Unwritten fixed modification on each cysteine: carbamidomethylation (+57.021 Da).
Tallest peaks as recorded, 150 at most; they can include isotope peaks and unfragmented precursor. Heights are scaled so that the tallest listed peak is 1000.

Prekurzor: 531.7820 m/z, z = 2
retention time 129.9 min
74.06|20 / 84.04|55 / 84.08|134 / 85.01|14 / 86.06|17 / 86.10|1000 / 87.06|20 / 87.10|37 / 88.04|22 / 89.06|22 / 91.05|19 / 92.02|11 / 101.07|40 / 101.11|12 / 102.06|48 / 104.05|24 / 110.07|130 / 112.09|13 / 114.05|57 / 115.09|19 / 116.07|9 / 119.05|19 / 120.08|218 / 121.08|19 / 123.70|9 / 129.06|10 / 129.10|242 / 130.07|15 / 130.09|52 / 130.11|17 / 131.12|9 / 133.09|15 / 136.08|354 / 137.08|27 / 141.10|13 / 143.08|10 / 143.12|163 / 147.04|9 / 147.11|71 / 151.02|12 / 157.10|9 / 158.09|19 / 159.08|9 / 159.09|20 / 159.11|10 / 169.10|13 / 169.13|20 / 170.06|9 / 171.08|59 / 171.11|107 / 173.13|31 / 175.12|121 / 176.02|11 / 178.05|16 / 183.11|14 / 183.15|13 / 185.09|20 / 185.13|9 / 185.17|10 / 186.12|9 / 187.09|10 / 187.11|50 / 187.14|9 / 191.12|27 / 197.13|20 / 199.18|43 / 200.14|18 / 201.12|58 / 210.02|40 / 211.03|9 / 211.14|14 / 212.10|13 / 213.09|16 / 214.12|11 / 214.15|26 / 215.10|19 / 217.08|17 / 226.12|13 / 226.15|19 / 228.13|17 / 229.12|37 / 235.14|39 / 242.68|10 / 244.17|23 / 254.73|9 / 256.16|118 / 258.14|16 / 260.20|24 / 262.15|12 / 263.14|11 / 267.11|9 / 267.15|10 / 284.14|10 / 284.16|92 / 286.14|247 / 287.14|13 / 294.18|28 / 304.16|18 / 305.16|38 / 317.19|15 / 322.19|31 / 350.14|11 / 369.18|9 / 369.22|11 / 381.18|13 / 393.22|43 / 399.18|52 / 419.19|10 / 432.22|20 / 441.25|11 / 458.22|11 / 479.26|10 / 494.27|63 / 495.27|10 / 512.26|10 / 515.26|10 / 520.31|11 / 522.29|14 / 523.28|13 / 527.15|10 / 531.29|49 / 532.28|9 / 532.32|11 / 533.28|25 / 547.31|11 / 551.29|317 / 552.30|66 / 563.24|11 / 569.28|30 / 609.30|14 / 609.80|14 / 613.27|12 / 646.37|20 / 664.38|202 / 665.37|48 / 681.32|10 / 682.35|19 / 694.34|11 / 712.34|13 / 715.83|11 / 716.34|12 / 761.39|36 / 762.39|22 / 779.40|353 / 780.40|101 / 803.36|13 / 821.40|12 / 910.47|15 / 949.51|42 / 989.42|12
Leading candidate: [+42.0106]-AGLDLGTAFR
Estimated confidence: 99%
Formula: C47H75N13O15 | Calculated monoisotopic mass: 1061.5506 Da | Intensity explained: 59% | Bond coverage: 9 of 9 | From protein: AT-hook motif nuclear-localized protein 23 (AHL23, O23620) | Residues: 2-11 | Observed mass: 1061.549 Da | Order not shown by the fragments: none
Peak identities: 175.12 -> y1; 322.19 -> y2; 393.22 -> y3; 494.27 -> y4; 551.29 -> y5; 664.38 -> y6; 779.40 -> y7; 949.51 -> y9; 114.05 -> b1; 171.08 -> b2; 284.16 -> b3; 399.18 -> b4; 158.09 -> y1-NH3; 305.16 -> y2-NH3; 646.37 -> y6-H2O; 761.39 -> y7-H2O; 381.18 -> b4-H2O; 86.06 -> a1; 143.08 -> a2; 256.16 -> a3; 143.12 -> internal-GL-CO; 159.08 -> internal-GT; 171.11 -> internal-GL; 201.12 -> internal-LD-CO; 229.12 -> internal-LD; 286.14 -> internal-GLD; 74.06 -> immonium T; 86.10 -> immonium L/I; 88.04 -> immonium D; 112.09 -> immonium R-NH3; 120.08 -> immonium F; 87.10 -> immonium L/I 13C; 121.08 -> immonium F 13C; 287.14 -> internal-GLD 13C; 495.27 -> y4 13C; 552.30 -> y5 13C; 665.37 -> y6 13C; 762.39 -> y7-H2O 13C; 780.40 -> y7 13C

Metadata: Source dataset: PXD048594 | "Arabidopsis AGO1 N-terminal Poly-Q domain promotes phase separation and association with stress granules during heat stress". Biological source: Arabidopsis thaliana. Conditions of this sample: material: seedlings, GFP immunoprecipitate. Proteins were cut into peptides with trypsin. For these measurements the instrument was Q Exactive Plus.